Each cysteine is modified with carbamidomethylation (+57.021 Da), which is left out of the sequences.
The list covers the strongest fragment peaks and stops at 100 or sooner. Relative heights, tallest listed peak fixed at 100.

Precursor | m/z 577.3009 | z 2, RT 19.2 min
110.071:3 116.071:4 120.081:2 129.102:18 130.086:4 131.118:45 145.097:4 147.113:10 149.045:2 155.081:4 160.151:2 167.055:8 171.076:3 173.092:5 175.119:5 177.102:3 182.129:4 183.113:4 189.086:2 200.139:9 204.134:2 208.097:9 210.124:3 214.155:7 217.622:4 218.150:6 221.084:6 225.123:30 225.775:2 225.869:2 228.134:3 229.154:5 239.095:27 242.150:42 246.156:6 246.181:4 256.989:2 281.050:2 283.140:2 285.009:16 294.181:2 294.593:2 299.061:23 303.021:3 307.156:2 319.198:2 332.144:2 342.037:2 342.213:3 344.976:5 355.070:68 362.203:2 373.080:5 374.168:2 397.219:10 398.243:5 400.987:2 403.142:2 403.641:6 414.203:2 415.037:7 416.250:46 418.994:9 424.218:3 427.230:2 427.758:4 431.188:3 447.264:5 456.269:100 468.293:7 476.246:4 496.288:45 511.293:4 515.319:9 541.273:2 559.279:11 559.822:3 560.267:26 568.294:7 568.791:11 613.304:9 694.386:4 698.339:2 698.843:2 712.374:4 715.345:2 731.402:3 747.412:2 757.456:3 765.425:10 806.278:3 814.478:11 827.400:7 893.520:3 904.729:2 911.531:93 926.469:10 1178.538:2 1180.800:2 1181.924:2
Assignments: y1 = 175.12, y2 = 246.16, y4 = 476.25, y5 = 613.30, y5^2 = 307.16, y6 = 712.37, y7 = 827.40, y7^2 = 414.20, y8 = 926.47, b2 = 228.13, b2-H2O = 210.12, b4-H2O = 424.22, a2 = 200.14, precursor-H2O^2 = 568.29, precursor-NH3^2 = 568.79, immonium H = 110.07
Peptide matches:
1. QVVDVHTEAR 0.90
Modifications: none
Chemical formula: C48H80N16O17
Precursor mass error: -1.3 ppm
Share of listed intensity explained: 9%
Bond coverage: 7 of 9
From protein: RNA recognition motif domain (A0A0F7SIF5)
Taxon: Phaffia rhodozyma
Measured neutral mass: 1152.587 Da
Order taken from the database: Q1-V2, T7-E8

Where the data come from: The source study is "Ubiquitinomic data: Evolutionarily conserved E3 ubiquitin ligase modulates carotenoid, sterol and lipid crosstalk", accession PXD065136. Species of origin: Phaffia rhodozyma. Recorded for this sample: strain: CBS 6938; material: cells; time: 12 h culture; extract: K-ε-GG ubiquitin remnant peptide enrichment. The protease used was trypsin. The instrument was Q Exactive HF-X, and the fragmentation method was HCD.